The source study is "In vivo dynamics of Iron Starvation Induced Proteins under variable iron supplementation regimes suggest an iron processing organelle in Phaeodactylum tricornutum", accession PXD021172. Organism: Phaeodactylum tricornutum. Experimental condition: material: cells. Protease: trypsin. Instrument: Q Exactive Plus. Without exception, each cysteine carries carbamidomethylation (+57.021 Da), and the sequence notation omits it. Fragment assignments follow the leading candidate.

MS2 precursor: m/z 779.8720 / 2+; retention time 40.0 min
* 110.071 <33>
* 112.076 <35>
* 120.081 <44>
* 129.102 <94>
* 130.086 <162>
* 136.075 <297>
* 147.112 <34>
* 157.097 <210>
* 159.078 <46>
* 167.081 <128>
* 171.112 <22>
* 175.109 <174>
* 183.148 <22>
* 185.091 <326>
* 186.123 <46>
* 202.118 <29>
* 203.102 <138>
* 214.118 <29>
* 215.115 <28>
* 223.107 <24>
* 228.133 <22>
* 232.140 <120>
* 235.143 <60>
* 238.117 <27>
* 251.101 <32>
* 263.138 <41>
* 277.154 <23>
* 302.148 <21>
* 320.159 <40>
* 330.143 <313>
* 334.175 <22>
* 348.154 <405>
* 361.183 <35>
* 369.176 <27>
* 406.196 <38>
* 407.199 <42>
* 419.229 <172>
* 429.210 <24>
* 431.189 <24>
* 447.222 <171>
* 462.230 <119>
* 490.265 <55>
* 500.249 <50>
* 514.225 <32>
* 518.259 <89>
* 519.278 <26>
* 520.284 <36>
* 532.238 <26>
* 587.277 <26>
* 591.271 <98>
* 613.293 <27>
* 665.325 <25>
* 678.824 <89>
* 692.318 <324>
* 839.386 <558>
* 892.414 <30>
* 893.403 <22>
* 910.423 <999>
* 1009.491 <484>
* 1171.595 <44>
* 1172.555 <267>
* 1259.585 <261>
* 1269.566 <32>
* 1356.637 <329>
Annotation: no ion series assigned
Best hit: no peptide assigned